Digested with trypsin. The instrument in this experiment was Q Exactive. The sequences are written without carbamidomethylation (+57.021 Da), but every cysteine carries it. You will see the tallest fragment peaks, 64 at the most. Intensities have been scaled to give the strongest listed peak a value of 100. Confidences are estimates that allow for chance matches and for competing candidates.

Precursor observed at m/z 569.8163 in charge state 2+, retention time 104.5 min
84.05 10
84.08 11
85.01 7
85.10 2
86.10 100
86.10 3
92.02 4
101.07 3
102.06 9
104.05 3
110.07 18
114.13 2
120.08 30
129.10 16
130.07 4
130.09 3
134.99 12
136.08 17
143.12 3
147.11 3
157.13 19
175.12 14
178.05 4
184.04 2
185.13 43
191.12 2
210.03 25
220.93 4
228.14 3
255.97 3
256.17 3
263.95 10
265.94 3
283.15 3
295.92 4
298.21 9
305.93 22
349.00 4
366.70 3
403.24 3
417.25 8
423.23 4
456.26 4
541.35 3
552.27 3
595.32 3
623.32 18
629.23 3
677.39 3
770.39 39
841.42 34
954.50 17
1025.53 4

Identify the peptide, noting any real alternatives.
  LALAFAEFTR 0.99

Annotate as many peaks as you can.
175.12 [y1], 423.23 [y3], 552.27 [y4], 623.32 [y5], 770.39 [y6], 841.42 [y7], 954.50 [y8], 1025.53 [y9], 185.13 [b2], 298.21 [b3], 157.13 [a2], 256.17 [int ALA], 403.24 [int ALAF], 84.05 [Imm-E-18], 86.10 [Imm-L/I], 102.06 [Imm-E], 120.08 [Imm-F]

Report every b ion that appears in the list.
b2 and b3.

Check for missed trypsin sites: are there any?
No missed cleavages.

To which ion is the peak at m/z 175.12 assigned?
m/z 175.12 represents y1, namely the last residue (R), charge 1+.

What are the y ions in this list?
y1, y3, y4, y5, y6, y7, y8 and y9.